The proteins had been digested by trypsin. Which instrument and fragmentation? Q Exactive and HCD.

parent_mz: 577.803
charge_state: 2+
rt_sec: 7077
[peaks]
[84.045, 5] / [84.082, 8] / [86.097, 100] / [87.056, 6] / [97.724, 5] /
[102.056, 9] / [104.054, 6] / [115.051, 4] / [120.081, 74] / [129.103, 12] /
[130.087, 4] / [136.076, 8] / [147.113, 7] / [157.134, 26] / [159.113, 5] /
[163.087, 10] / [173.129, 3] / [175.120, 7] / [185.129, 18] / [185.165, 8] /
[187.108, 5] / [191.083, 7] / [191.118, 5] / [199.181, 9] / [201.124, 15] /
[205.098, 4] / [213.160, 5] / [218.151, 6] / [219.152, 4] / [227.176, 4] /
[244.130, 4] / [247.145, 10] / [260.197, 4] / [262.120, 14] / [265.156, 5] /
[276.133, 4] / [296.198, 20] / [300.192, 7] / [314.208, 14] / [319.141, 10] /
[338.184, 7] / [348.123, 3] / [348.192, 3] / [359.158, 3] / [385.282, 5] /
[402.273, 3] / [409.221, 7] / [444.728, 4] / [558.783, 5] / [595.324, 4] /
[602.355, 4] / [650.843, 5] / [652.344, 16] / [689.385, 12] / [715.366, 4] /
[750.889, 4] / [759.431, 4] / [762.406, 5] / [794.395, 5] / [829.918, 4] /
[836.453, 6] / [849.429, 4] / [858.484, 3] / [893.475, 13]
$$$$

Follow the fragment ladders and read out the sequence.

For precursor m/z 577.803 and charge 2+: neutral mass 1153.591 Da.

Here is the y series, read from the C-terminus and starting from water plus a proton (19.018):
y1 147.113: +128.095 = K
y2 218.151: +71.038 = A
y4 402.273: +184.122 = a mass that would fit A + L/I
y6 602.355: +200.082 = a mass that would fit A + E
y7 689.385: +87.030 = S
y8 836.453: +147.068 = F
y9 893.475: +57.022 = G
Gap from the last y ion to MH+: 261.12 = a mass that would fit F + N

b-ion ladder, read starting at the N-terminus, from a single proton (1.007):
b(n) 115.051: +114.044 = possibly N, or G + G
b(n) 262.120: +147.069 = F
b(n) 319.141: +57.021 = G

What the steps support is <114.044>FGFS<200.082><184.122>AK; they leave the rest open.

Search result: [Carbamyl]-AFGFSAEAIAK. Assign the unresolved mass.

Gap 114.044 -> [Carbamyl]-A (114.043)
Gap 200.082 -> AE (200.080)
Gap 184.122 -> AI (184.121)
Total: 1153.577 Da calculated, 1153.591 Da from the precursor.

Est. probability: 85%
Peak assignments:
* 147.113 = y1+
* 218.151 = y2+
* 402.273 = y4+
* 602.355 = y6+
* 689.385 = y7+
* 836.453 = y8+
* 893.475 = y9+
* 115.051 = b1+
* 262.120 = b2+
* 319.141 = b3+
* 129.103 = y1-H2O+
* 130.087 = y1-NH3+
* 201.124 = y2-NH3+
* 314.208 = y3-NH3+
* 87.056 = a1+
* 157.134 = int(AI-CO)
* 185.129 = int(AI)
* 205.098 = int(FG)
* 359.158 = int(SAEA)
* 84.045 = Imm-E-H2O
* 84.082 = Imm-K-NH3
* 86.097 = Imm-L/I
* 102.056 = Imm-E
* 120.081 = Imm-F